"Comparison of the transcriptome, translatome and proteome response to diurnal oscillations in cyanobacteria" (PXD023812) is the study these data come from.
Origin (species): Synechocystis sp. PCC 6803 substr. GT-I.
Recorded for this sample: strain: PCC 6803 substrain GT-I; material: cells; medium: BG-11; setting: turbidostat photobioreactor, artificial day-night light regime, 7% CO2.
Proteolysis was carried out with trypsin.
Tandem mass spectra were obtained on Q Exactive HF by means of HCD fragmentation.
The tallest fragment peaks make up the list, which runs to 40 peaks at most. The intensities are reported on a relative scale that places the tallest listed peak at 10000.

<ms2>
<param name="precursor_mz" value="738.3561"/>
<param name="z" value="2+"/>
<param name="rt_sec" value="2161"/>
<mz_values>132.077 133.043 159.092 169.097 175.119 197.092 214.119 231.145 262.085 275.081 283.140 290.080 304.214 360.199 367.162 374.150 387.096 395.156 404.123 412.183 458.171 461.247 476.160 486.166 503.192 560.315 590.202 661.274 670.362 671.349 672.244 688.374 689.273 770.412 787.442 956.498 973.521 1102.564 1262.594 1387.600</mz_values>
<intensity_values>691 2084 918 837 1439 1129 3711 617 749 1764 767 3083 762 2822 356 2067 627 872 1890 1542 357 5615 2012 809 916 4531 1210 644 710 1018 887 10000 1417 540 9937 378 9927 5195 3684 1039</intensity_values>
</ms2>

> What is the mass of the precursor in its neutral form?
1474.698 Da. Working: subtract the proton mass 1.00728 from the m/z, then multiply by 2.

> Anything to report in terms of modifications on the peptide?
Yes, specifically carbamidomethylation on C3.

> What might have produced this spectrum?
1. VNC(+57.02)EWVQVTGQR - very strong

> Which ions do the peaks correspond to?
133.04 is immonium C(cam), 159.09 is immonium W, 175.12 is y1, 197.09 is b2-NH3, 214.12 is b2, 262.09 is internal C(+57.02)E-CO, 275.08 is internal NC(+57.02), 290.08 is internal C(+57.02)E, 360.20 is y3, 374.15 is b3, 404.12 is internal NC(+57.02)E, 461.25 is y4, 476.16 is internal C(+57.02)EW, 486.17 is b4-NH3, 503.19 is b4, 560.32 is y5, 590.20 is internal NC(+57.02)EW, 661.27 is a5, 670.36 is y6-H2O, 671.35 is y6-NH3, 672.24 is b5-NH3, 688.37 is y6, 689.27 is b5, 770.41 is y7-NH3, 787.44 is y7, 956.50 is y8-NH3, 973.52 is y8, 1102.56 is y9, 1262.59 is y10

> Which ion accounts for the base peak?
The peak at m/z 688.374 comes from y6, that is, the last 6 residues (QVTGQR), charge 1+.

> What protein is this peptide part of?
Bifunctional arginine dihydrolase/ornithine cyclodeaminase ArgZ (argZ, P74535), residues 392 to 403.

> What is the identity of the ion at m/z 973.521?
Ion y8 is the peak at m/z 973.521: the last 8 residues (WVQVTGQR), charge 1+.